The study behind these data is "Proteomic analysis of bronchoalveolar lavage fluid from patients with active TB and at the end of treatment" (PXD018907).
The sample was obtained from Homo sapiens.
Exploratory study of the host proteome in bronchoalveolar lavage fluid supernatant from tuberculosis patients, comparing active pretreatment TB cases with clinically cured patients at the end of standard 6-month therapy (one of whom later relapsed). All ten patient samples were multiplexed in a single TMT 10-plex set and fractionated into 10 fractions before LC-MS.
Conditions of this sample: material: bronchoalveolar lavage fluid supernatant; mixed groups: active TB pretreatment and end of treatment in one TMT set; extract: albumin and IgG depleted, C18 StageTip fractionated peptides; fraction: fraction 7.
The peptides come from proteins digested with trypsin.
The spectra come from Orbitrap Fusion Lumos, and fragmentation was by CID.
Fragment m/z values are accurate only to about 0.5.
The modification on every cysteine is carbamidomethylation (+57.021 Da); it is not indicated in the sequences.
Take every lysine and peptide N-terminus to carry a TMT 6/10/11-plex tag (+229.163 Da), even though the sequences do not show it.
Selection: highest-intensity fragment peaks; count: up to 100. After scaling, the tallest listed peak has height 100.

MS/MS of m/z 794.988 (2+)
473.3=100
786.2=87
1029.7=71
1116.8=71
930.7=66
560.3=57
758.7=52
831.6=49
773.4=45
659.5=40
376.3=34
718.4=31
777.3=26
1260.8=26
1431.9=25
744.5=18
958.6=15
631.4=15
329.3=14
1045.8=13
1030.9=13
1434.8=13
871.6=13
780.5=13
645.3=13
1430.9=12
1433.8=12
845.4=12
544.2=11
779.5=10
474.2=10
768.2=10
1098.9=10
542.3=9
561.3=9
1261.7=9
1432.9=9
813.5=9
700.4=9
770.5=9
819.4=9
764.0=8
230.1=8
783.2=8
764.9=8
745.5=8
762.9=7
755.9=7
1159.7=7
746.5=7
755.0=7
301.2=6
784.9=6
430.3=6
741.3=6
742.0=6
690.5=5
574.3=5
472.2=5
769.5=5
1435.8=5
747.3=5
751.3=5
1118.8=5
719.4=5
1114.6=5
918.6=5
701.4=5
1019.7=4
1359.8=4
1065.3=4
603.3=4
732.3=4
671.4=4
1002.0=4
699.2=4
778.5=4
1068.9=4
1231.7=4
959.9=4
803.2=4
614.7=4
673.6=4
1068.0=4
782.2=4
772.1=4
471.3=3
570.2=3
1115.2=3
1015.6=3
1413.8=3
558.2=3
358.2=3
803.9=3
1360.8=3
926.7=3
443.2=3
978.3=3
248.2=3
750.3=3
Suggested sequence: VTNSSIVVSPK
Confidence: near certain
Mods: only the fixed ones
Elemental formula: C65[13C]8H127N15[15N]2O21
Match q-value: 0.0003
From protein: F-box only protein 6 (FBXO6, Q9NRD1)
Position in protein: 250-260
Measured neutral mass: 1587.961 Da
Order taken from the database: none
Assigned peaks: a1 at 301.2, b1 at 329.3, y1-18 at 358.2, y1 at 376.3, b2 at 430.3, y2 at 473.3, y2 13C at 474.2, y3-18 at 542.3, y3 at 560.3, y3 13C at 561.3, b4 at 631.4, y4 at 659.5, b5-18 at 700.4, b5 at 718.4, b5 13C at 719.4, y5 at 758.7, prec-18^2 at 786.2, b6-18 at 813.5, b6 at 831.6, y6 at 871.6, b7 at 930.7, y7 at 958.6, b8 at 1029.7, y8 at 1045.8, b9 at 1116.8, y9 at 1159.7, y10 at 1260.8, y10 13C at 1261.7